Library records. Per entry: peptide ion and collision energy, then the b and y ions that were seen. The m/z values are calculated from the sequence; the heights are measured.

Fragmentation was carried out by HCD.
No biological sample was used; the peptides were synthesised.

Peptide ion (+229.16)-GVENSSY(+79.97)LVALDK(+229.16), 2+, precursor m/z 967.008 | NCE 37
peak_mz:287.1917 int:23 label:b1; peak_mz:376.2757 int:100 label:y1; peak_mz:386.2601 int:26 label:b2; peak_mz:491.3027 int:24 label:y2; peak_mz:515.3027 int:29 label:b3
peak_mz:604.3867 int:23 label:y3; peak_mz:629.3456 int:24 label:b4; peak_mz:675.4238 int:35 label:y4; peak_mz:716.3776 int:12 label:b5; peak_mz:774.4922 int:13 label:y5
peak_mz:803.4097 int:11 label:b6; peak_mz:887.5764 int:8 label:y6; peak_mz:1046.4393 int:10 label:b7; peak_mz:1130.6060 int:3 label:y7; peak_mz:1159.5234 int:14 label:b8
peak_mz:1217.6381 int:3 label:y8; peak_mz:1258.5918 int:12 label:b9; peak_mz:1304.6700 int:5 label:y9; peak_mz:1329.6289 int:8 label:b10; peak_mz:1418.7130 int:3 label:y10
peak_mz:1442.7130 int:2 label:b11; peak_mz:1557.7399 int:7 label:b12

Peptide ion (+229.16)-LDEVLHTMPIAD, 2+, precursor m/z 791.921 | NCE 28
peak_mz:343.2543 int:13 label:b1; peak_mz:415.2187 int:100 label:y4; peak_mz:458.2812 int:6 label:b2; peak_mz:468.7712 int:18 label:b6^2+; peak_mz:519.2951 int:65 label:b7^2+
peak_mz:546.2592 int:12 label:y5; peak_mz:584.8153 int:53 label:b8^2+; peak_mz:633.3417 int:17 label:b9^2+; peak_mz:686.3922 int:9 label:b4; peak_mz:689.8837 int:55 label:b10^2+
peak_mz:725.4023 int:49 label:b11^2+; peak_mz:799.4763 int:26 label:b5; peak_mz:936.5352 int:22 label:b6; peak_mz:1037.5829 int:16 label:b7; peak_mz:1168.6234 int:46 label:b8

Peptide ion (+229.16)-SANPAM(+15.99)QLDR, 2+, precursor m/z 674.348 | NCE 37
peak_mz:175.1190 int:100 label:y1; peak_mz:290.1459 int:5 label:y2; peak_mz:317.2022 int:26 label:b1; peak_mz:388.2393 int:26 label:b2; peak_mz:403.2299 int:5 label:y3
peak_mz:502.2823 int:88 label:b3; peak_mz:531.2885 int:10 label:y4; peak_mz:599.3350 int:11 label:b4; peak_mz:670.3721 int:43 label:b5; peak_mz:678.3239 int:1 label:y5
peak_mz:817.4075 int:8 label:b6; peak_mz:846.4138 int:7 label:y7; peak_mz:945.4661 int:5 label:b7; peak_mz:960.4567 int:2 label:y8; peak_mz:1031.4939 int:2 label:y9
peak_mz:1058.5502 int:2 label:b8; peak_mz:1173.5771 int:7 label:b9

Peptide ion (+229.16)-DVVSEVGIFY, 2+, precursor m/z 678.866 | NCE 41
peak_mz:182.0812 int:18 label:y1; peak_mz:329.1496 int:17 label:y2; peak_mz:345.1971 int:23 label:b1; peak_mz:444.2656 int:32 label:b2; peak_mz:543.3340 int:38 label:b3
peak_mz:630.3660 int:29 label:b4; peak_mz:759.4086 int:97 label:b5; peak_mz:858.4770 int:32 label:b6; peak_mz:915.4985 int:100 label:b7

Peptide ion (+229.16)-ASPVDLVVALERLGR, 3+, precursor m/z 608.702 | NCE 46
peak_mz:175.1190 int:17 label:y1; peak_mz:232.1404 int:5 label:y2; peak_mz:251.1664 int:10 label:y4^2+; peak_mz:301.2073 int:21 label:b1; peak_mz:345.2245 int:14 label:y3
peak_mz:372.2298 int:2 label:y6^2+; peak_mz:388.2393 int:51 label:b2; peak_mz:407.7483 int:4 label:y7^2+; peak_mz:457.2825 int:6 label:y8^2+; peak_mz:485.2921 int:3 label:b3
peak_mz:501.3256 int:4 label:y4; peak_mz:506.8167 int:3 label:y9^2+; peak_mz:563.3588 int:16 label:y10^2+; peak_mz:584.3605 int:11 label:b4; peak_mz:620.8723 int:2 label:y11^2+
peak_mz:630.3682 int:2 label:y5; peak_mz:699.3875 int:100 label:b5; peak_mz:718.9328 int:4 label:y13^2+; peak_mz:740.4402 int:1 label:b12^2+; peak_mz:743.4523 int:3 label:y6
peak_mz:762.4489 int:3 label:y14^2+; peak_mz:812.4716 int:21 label:b6; peak_mz:814.4894 int:6 label:y7; peak_mz:825.4930 int:1 label:b14^2+; peak_mz:911.5400 int:5 label:b7
peak_mz:913.5578 int:5 label:y8; peak_mz:1012.6262 int:2 label:y9

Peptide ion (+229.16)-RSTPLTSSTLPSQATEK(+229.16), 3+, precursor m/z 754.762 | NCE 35
peak_mz:287.6791 int:1 label:b3^2+; peak_mz:303.6866 int:2 label:y3^2+; peak_mz:376.2757 int:42 label:y1; peak_mz:386.2713 int:4 label:b1; peak_mz:392.7476 int:5 label:b5^2+
peak_mz:403.2345 int:1 label:y5^2+; peak_mz:443.2714 int:9 label:b6^2+; peak_mz:473.3033 int:3 label:b2; peak_mz:486.7874 int:17 label:b7^2+; peak_mz:495.2769 int:19 label:y7^2+
peak_mz:505.3183 int:30 label:y2; peak_mz:530.3034 int:28 label:b8^2+; peak_mz:551.8189 int:4 label:y8^2+; peak_mz:574.3510 int:3 label:b3; peak_mz:580.8273 int:49 label:b9^2+
peak_mz:606.3660 int:58 label:y3; peak_mz:637.3693 int:20 label:b10^2+; peak_mz:677.4031 int:54 label:y4; peak_mz:685.8957 int:2 label:b11^2+; peak_mz:729.4117 int:4 label:b12^2+
peak_mz:784.4879 int:5 label:b5; peak_mz:793.4410 int:4 label:b13^2+; peak_mz:805.4617 int:13 label:y5; peak_mz:828.9595 int:2 label:b14^2+; peak_mz:885.5355 int:4 label:b6
peak_mz:892.4937 int:31 label:y6; peak_mz:895.4909 int:1 label:y15^2+; peak_mz:989.5465 int:100 label:y7; peak_mz:1059.5996 int:6 label:b8; peak_mz:1102.6306 int:5 label:y8
peak_mz:1160.6472 int:21 label:b9; peak_mz:1203.6782 int:3 label:y9; peak_mz:1273.7313 int:21 label:b10; peak_mz:1377.7423 int:1 label:y11

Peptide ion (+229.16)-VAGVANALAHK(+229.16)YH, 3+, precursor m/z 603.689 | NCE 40
peak_mz:156.0768 int:100 label:y1; peak_mz:319.1401 int:18 label:y2; peak_mz:329.2386 int:30 label:b1; peak_mz:400.2757 int:15 label:b2; peak_mz:407.2321 int:24 label:y4^2+
peak_mz:442.7506 int:13 label:y5^2+; peak_mz:457.2972 int:50 label:b3; peak_mz:556.3656 int:89 label:b4; peak_mz:627.4027 int:72 label:b5; peak_mz:676.3979 int:41 label:y3
peak_mz:740.9147 int:5 label:y12^2+; peak_mz:741.4457 int:82 label:b6; peak_mz:812.4828 int:73 label:b7; peak_mz:813.4569 int:42 label:y4; peak_mz:884.4940 int:22 label:y5
peak_mz:925.5668 int:26 label:b8; peak_mz:996.6039 int:23 label:b9; peak_mz:997.5781 int:22 label:y6

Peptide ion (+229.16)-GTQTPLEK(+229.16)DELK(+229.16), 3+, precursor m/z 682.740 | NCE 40
peak_mz:287.1917 int:38 label:b1; peak_mz:376.2757 int:82 label:y1; peak_mz:388.2393 int:42 label:b2; peak_mz:489.3598 int:53 label:y2; peak_mz:516.2979 int:91 label:b3
peak_mz:545.8472 int:32 label:y5^2+; peak_mz:610.3685 int:16 label:y6^2+; peak_mz:617.3456 int:100 label:b4; peak_mz:618.4024 int:78 label:y3; peak_mz:657.3951 int:7 label:b8^2+
peak_mz:666.9106 int:7 label:y7^2+; peak_mz:714.3984 int:8 label:b5; peak_mz:714.9086 int:69 label:b9^2+; peak_mz:715.4370 int:91 label:y8^2+; peak_mz:733.4293 int:43 label:y4
peak_mz:765.9608 int:22 label:y9^2+; peak_mz:779.4299 int:33 label:b10^2+; peak_mz:827.4824 int:22 label:b6; peak_mz:829.9901 int:4 label:y10^2+; peak_mz:835.9719 int:10 label:b11^2+
peak_mz:880.5139 int:7 label:y11^2+; peak_mz:956.5250 int:33 label:b7; peak_mz:1090.6873 int:13 label:y5; peak_mz:1219.7299 int:9 label:y6; peak_mz:1332.8138 int:6 label:y7
peak_mz:1429.8667 int:28 label:y8; peak_mz:1530.9143 int:4 label:y9

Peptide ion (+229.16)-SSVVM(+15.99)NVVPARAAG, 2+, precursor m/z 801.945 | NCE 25
peak_mz:317.2022 int:20 label:b1; peak_mz:374.2146 int:7 label:y4; peak_mz:404.2343 int:13 label:b2; peak_mz:503.3027 int:33 label:b3; peak_mz:542.3045 int:100 label:y6
peak_mz:602.3711 int:33 label:b4; peak_mz:641.3729 int:20 label:y7; peak_mz:693.3923 int:53 label:b11^2+; peak_mz:728.9108 int:40 label:b12^2+; peak_mz:764.4294 int:60 label:b13^2+
peak_mz:962.5178 int:27 label:b7; peak_mz:1001.5197 int:20 label:y10; peak_mz:1061.5863 int:87 label:b8; peak_mz:1100.5881 int:20 label:y11; peak_mz:1286.6885 int:13 label:y13

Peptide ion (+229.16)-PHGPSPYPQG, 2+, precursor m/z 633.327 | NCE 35
peak_mz:204.0979 int:13 label:y2; peak_mz:301.1506 int:100 label:y3; peak_mz:353.1977 int:16 label:b5^2+; peak_mz:401.7241 int:9 label:b6^2+; peak_mz:464.2140 int:3 label:y4
peak_mz:464.2819 int:21 label:b2; peak_mz:483.2558 int:22 label:b7^2+; peak_mz:521.3033 int:19 label:b3; peak_mz:531.7822 int:3 label:b8^2+; peak_mz:561.2667 int:3 label:y5
peak_mz:595.8114 int:3 label:b9^2+; peak_mz:618.3561 int:3 label:b4; peak_mz:705.3881 int:24 label:b5; peak_mz:802.4409 int:1 label:b6; peak_mz:965.5042 int:58 label:b7